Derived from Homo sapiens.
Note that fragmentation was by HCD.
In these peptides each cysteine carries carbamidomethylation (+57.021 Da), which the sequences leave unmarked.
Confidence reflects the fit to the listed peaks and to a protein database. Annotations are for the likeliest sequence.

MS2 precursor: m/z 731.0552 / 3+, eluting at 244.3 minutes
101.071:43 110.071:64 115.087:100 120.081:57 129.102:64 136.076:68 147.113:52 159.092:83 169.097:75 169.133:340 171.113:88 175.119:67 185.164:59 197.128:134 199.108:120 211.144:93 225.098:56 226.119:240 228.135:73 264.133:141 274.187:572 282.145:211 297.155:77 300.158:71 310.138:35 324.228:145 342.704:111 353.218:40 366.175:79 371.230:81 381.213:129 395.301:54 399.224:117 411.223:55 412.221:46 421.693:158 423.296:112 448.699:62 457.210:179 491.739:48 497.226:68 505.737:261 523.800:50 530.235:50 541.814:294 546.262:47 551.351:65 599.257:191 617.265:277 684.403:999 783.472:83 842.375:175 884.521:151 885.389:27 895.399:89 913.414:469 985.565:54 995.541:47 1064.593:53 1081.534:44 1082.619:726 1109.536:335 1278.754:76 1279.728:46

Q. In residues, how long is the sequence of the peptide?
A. Length: 21 residues.

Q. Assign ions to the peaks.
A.
175.119 → y1
274.187 → y2
684.403 → y6
342.704 → y6++
783.472 → y7
884.521 → y8
985.565 → y9
1082.619 → y10
541.814 → y10++
225.098 → b2
530.235 → b5
617.265 → b6
842.375 → b8
421.693 → b8++
913.414 → b9
457.210 → b9++
505.737 → b10++
1109.536 → b11
599.257 → b6-H2O
895.399 → b9-H2O
448.699 → b9-NH3++
497.226 → b10-NH3++
546.262 → b11-H2O++
1081.534 → a11
169.097 → internal AP
169.133 → internal PV-CO
171.113 → internal PT-CO
197.128 → internal PV
199.108 → internal PT
226.119 → internal PQ
297.155 → internal PQA
399.224 → internal VPTT
411.223 → internal PVVD
101.071 → imm Q
110.071 → imm H
120.081 → imm F

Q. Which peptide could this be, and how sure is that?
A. HSGTFSPQAPVPTTVPVVDVR
P(correct): 99%

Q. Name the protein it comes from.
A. Serine/threonine-protein kinase N2 (PKN2, Q16513), residues 530 to 550.